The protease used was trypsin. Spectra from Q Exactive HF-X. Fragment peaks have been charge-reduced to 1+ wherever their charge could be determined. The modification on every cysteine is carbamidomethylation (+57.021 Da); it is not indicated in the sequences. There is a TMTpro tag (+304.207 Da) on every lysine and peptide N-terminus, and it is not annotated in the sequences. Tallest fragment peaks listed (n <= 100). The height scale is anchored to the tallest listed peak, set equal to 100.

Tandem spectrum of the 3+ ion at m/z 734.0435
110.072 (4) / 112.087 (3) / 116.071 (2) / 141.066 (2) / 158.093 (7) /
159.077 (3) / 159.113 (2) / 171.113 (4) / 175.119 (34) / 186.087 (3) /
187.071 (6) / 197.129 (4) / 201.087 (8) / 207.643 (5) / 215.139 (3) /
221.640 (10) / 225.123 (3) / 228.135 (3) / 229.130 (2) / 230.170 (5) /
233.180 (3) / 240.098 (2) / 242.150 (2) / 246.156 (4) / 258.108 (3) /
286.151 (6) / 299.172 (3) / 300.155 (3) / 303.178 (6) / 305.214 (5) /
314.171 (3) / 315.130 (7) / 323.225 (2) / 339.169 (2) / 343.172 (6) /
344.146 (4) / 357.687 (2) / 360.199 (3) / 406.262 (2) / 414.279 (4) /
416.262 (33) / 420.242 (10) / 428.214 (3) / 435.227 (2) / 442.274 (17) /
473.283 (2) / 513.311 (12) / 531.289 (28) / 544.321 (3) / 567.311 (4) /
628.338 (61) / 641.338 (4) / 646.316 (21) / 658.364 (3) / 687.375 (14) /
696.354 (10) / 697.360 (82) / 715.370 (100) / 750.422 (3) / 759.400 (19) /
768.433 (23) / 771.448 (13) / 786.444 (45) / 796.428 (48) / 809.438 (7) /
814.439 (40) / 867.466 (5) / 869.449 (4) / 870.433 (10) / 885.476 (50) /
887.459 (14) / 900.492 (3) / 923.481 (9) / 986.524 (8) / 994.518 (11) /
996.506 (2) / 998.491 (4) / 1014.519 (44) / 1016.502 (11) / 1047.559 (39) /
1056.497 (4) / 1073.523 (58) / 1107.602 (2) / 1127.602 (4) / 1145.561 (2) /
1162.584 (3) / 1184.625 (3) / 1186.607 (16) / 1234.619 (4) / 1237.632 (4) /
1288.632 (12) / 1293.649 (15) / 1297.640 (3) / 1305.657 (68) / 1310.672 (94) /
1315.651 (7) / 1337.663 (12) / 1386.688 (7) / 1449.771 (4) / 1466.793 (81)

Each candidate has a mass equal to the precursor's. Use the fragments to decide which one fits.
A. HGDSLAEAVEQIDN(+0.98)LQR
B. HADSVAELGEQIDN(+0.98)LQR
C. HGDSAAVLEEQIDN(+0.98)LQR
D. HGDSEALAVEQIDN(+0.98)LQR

B. Ion types: b and y; matched: 17 for A, 22 for B, 12 for C and 13 for D.

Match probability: 0.99
Matched peaks: y1 = 175.119 | y2 = 303.178 | y3 = 416.262 | y4 = 531.289 | y5 = 646.316 | y6 = 759.400 | y7 = 887.459 | y8 = 1016.502 | y9 = 1073.523 | y10 = 1186.607 | y11 = 1315.651 | y12 = 1386.688 | b1 = 442.274 | b1 2+ = 221.640 | b2 = 513.311 | b3 = 628.338 | b4 = 715.370 | b5 = 814.439 | b6 = 885.476 | b7 = 1014.519 | b8 = 1127.602 | b9 = 1184.625 | y1-NH3 = 158.093 | y2-NH3 = 286.151 | y7-H2O = 869.449 | y7-NH3 = 870.433 | y7-H2O 2+ = 435.227 | y8-H2O = 998.491 | y9-NH3 = 1056.497 | y11-H2O = 1297.640 | b4-H2O = 697.360 | b5-H2O = 796.428 | b6-H2O = 867.466 | b7-H2O = 996.506 | a1 = 414.279 | a4 = 687.375 | a5 = 786.444 | a7 = 986.524 | internal-AD-CO = 159.077 | internal-VA = 171.113 | internal-AD = 187.071 | internal-AE = 201.087 | internal-EQ-H2O = 240.098 | internal-QI = 242.150 | internal-EQ = 258.108 | internal-VAE = 300.155 | internal-AEL = 314.171 | internal-GEQ = 315.130 | internal-IDN(+0.98) = 344.146 | internal-LGEQ = 428.214 | imm. H = 110.072 | imm. R-NH3 = 112.087 | intact tag = 305.214